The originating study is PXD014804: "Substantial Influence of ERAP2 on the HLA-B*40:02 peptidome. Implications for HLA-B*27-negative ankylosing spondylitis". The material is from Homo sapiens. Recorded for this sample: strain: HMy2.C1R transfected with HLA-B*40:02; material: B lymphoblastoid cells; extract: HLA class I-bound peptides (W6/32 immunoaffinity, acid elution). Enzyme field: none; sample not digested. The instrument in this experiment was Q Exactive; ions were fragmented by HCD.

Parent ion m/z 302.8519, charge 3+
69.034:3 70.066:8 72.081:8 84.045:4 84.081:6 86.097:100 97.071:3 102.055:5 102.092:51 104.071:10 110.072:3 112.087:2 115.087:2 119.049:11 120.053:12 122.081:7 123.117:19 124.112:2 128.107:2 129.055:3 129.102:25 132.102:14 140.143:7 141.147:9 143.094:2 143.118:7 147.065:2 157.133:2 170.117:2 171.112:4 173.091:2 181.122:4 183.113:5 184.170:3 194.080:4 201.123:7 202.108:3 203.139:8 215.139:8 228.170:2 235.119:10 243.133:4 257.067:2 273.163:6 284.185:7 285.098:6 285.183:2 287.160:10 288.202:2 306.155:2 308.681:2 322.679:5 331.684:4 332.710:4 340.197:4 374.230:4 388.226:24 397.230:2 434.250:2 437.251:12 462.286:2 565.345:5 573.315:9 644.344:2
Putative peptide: LEVKPHAL (prob. 0.99)
Chemical formula: C42H71N11O11
Monoisotopic mass: 905.5335 Da
Bonds covered: 7 of 7
Protein: Ribosomal protein uL30-like (RPL7L1, Q6DKI1)
Protein positions: 81-88
Residues whose order the peaks leave open: none
Peak labels:
ion	m/z
immonium L/I	86.10
b(7)++	388.23
y(1)	132.10
y(4)	437.25
a(2)	215.14
immonium V	72.08
y(2)	203.14
immonium P	70.07
immonium K-NH3	84.08
y(5)	565.35
immonium E	102.06
y(3)	340.20
b(2)	243.13
immonium E-H2O	84.05
y(6)++	332.71
immonium H	110.07
y(7)++	397.23
internal KPHA	434.25
internal PHA	306.16